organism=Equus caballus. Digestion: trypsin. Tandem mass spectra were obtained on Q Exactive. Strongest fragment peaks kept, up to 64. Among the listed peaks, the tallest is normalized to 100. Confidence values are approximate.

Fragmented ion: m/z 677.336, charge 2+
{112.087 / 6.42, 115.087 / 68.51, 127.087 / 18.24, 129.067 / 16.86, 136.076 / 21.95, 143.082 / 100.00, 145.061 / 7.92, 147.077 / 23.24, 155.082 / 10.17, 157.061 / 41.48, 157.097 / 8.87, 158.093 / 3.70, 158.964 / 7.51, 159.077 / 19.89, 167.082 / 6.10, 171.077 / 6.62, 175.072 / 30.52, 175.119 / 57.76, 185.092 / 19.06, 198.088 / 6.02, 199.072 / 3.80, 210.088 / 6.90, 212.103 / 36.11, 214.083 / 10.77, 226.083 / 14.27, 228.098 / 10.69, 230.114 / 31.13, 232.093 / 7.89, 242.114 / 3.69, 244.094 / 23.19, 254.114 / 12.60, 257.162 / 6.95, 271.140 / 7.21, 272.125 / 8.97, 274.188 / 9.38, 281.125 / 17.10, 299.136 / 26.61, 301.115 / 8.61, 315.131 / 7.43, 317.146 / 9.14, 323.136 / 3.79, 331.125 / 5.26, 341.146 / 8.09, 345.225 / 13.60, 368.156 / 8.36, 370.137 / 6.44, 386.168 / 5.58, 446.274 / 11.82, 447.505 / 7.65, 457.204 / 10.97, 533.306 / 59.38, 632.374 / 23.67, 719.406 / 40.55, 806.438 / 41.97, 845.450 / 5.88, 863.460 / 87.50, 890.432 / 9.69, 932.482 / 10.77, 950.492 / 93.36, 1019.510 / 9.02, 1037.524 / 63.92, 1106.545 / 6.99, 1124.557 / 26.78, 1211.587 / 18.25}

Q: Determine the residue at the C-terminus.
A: The residue is arginine (R).

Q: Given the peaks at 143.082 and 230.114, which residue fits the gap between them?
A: It works out to 87.032, which fits serine (S) (residue mass 87.032).

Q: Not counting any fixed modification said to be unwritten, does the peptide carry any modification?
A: The answer is no.

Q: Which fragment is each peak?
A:
- 143.082: b2
- 950.492: y10
- 863.460: y9
- 115.087: a2
- 1037.524: y11
- 533.306: y5
- 175.119: y1
- 806.438: y8
- 157.061: internal SS-H2O
- 719.406: y7
- 212.103: b3-H2O
- 230.114: b3
- 175.072: internal SS
- 1124.557: y12
- 299.136: b4-H2O
- 632.374: y6
- 147.077: internal SS-CO
- 159.077: internal AS
- 1211.587: y13
- 345.225: y3
- 446.274: y4
- 932.482: y10-H2O
- 214.083: internal SSG-H2O
- 274.188: y2
- 317.146: b4
- 1019.510: y11-H2O
- 145.061: internal SG
- 232.093: internal SSG
- 1106.545: y12-H2O
- 257.162: y2-NH3
- 112.087: imm(R-NH3)
- 845.450: y9-H2O
- 386.168: b5-H2O
- 158.093: y1-NH3

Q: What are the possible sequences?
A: AASSSSGSSVSTAVR, probability 99%

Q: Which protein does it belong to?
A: Lamin-B2 (LMNB2, A0A3Q2HU54), residues 416 to 430.